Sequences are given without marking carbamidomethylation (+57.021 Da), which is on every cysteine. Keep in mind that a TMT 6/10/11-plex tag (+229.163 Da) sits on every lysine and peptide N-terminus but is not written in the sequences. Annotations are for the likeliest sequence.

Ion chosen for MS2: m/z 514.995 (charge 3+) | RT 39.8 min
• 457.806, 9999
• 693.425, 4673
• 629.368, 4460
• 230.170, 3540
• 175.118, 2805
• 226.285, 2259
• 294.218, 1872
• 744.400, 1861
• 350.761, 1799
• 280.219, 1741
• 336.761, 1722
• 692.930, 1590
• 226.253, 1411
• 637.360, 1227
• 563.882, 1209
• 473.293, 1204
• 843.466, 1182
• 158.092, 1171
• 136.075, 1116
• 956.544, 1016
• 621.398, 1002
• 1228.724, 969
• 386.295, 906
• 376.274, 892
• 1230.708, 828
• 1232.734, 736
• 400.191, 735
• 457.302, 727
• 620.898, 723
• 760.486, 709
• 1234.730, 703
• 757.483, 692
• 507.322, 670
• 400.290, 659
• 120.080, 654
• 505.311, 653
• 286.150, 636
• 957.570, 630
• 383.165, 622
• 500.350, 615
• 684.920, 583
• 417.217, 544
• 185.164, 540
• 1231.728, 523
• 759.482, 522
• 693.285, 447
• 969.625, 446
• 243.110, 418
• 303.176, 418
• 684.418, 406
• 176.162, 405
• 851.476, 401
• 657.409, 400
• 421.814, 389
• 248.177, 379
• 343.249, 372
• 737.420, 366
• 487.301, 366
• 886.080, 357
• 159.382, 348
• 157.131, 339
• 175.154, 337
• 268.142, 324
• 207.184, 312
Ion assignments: {"y1-NH3": 158.092, "y1": 175.118, "cleaved tag": 230.170, "internal-NQ": 243.110, "y2-NH3": 286.150, "b1(2+)": 294.218, "y2": 303.176, "b2(2+)": 350.761, "y3-NH3": 400.191, "b3(2+)": 400.290, "y3": 417.217, "b4(2+)": 457.806, "b6(2+)": 563.882, "b7(2+)": 620.898, "b7(2+) 13C": 621.398, "y5": 629.368, "y6": 744.400, "y7": 843.466, "y8": 956.544}
Peptide call: KLVDLVNQR - confident
PTMs: only the fixed ones
Calculated monoisotopic mass: 1541.9659 Da
Bond coverage: 7 of 8
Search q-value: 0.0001
Protein: [F-actin]-monooxygenase MICAL1 (MICAL1, Q8TDZ2)
Position in protein: 1036-1044
Measured neutral mass: 1541.963 Da
Residues whose order the peaks leave open: L5-V6

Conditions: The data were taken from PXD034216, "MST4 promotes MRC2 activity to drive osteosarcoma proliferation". Biological source: Homo sapiens. Sample conditions: strain: SaOS-2; material: osteosarcoma cells; tmt mix: MST4 overexpression and empty vector control, three replicates each. Cleavage enzyme: trypsin. Spectra were acquired by HCD fragmentation; the instrument was Orbitrap Fusion.